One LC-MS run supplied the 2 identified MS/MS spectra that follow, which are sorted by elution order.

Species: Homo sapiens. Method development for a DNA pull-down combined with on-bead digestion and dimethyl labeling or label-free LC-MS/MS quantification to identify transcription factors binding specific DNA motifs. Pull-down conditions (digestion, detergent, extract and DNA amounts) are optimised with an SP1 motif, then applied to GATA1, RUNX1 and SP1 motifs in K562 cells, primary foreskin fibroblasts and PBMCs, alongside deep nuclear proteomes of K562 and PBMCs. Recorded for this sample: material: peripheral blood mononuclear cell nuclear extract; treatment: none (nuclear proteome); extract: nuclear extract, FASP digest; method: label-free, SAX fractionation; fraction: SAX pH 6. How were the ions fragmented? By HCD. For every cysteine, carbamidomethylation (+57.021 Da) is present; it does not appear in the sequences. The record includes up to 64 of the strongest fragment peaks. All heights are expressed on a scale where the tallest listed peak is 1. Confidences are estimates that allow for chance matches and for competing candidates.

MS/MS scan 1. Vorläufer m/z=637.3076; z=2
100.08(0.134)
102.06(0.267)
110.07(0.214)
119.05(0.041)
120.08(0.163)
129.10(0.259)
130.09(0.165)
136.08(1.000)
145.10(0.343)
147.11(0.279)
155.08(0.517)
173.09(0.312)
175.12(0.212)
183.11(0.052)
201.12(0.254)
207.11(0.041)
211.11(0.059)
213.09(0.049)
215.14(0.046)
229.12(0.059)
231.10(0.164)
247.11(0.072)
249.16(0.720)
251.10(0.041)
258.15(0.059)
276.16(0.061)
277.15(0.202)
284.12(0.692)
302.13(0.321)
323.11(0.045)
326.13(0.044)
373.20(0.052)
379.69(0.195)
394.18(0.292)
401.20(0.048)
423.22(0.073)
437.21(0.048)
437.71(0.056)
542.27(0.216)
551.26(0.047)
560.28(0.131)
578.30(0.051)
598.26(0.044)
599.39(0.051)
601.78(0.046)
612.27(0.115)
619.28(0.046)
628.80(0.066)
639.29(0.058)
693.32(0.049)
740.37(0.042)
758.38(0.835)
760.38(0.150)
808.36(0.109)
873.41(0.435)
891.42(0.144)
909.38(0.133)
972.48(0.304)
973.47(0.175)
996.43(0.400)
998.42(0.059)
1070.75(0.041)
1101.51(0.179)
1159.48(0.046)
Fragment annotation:
| m/z | ion |
|---|---|
| 147.11 | y1+ |
| 276.16 | y2+ |
| 423.22 | y3+ |
| 560.28 | y4+ |
| 758.38 | y6+ |
| 379.69 | y6++ |
| 873.41 | y7+ |
| 437.21 | y7++ |
| 972.48 | y8+ |
| 1101.51 | y9+ |
| 551.26 | y9++ |
| 601.78 | y10++ |
| 173.09 | b2+ |
| 302.13 | b3+ |
| 401.20 | b4+ |
| 129.10 | y1-H2O+ |
| 130.09 | y1-NH3+ |
| 258.15 | y2-H2O+ |
| 740.37 | y6-H2O+ |
| 155.08 | b2-H2O+ |
| 284.12 | b3-H2O+ |
| 145.10 | a2+ |
| 628.80 | precursor-NH3++ |
| 201.12 | int(EV-CO) |
| 211.11 | int(EV-H2O) |
| 213.09 | int(DP) |
| 229.12 | int(EV) |
| 231.10 | int(TE) |
| 612.27 | int(PTHFE) |
| 102.06 | immonium E |
| 110.07 | immonium H |
| 120.08 | immonium F |
What it could be:
#1 ATEVDPTHFEK: 0.99
Monoisotopic mass: 1272.5986 Da; Bonds covered: 9 of 10; Order not shown by the fragments: P6-T7
Further peaks fit a co-eluting peptide: LYSTDDAICSK, 2+, precursor 636.79. Ions: b2+ 277.15, y3+ 394.18, y5+ 578.30, y6+ 693.32, y7+ 808.36, y9+ 996.43

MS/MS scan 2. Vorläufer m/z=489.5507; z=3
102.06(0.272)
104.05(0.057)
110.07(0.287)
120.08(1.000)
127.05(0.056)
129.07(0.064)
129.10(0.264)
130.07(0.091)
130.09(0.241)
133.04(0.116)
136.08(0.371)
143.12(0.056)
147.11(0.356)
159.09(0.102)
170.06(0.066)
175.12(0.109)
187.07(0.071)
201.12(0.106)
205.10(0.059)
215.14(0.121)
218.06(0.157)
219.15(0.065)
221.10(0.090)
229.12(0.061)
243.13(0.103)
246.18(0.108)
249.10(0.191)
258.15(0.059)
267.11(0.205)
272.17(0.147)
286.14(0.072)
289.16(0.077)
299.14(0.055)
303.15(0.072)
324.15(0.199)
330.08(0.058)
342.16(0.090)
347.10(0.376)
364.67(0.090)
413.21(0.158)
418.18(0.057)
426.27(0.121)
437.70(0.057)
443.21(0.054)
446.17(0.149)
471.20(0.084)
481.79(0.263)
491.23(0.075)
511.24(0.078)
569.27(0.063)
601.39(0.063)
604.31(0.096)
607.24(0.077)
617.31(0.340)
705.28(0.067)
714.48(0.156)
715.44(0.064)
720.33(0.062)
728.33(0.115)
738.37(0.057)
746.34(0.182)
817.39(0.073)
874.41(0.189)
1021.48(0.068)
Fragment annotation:
| m/z | ion |
|---|---|
| 147.11 | y1+ |
| 413.21 | y3+ |
| 617.31 | y5+ |
| 746.34 | y6+ |
| 817.39 | y7+ |
| 874.41 | y8+ |
| 437.70 | y8++ |
| 1021.48 | y9+ |
| 511.24 | y9++ |
| 218.06 | b2+ |
| 347.10 | b3+ |
| 446.17 | b4+ |
| 129.10 | y1-H2O+ |
| 130.09 | y1-NH3+ |
| 258.15 | y2-H2O+ |
| 728.33 | y6-H2O+ |
| 364.67 | y6-H2O++ |
| 133.04 | a1+ |
| 418.18 | a4+ |
| 129.07 | int(GA) |
| 187.07 | int(GE) |
| 201.12 | int(EV-CO) |
| 205.10 | int(FG) |
| 229.12 | int(EV) |
| 249.10 | int(HE-H2O) |
| 267.11 | int(HE) |
| 286.14 | int(GEV) |
| 342.16 | int(GFH) |
| 471.20 | int(EGFH) |
| 102.06 | immonium E |
| 110.07 | immonium H |
| 120.08 | immonium F |
What it could be:
#1 CGEVFGAEGFHEK: 0.99
Monoisotopic mass: 1465.6296 Da; Bonds covered: 9 of 12; Order not shown by the fragments: C1-G2, G9-F10, H11-E12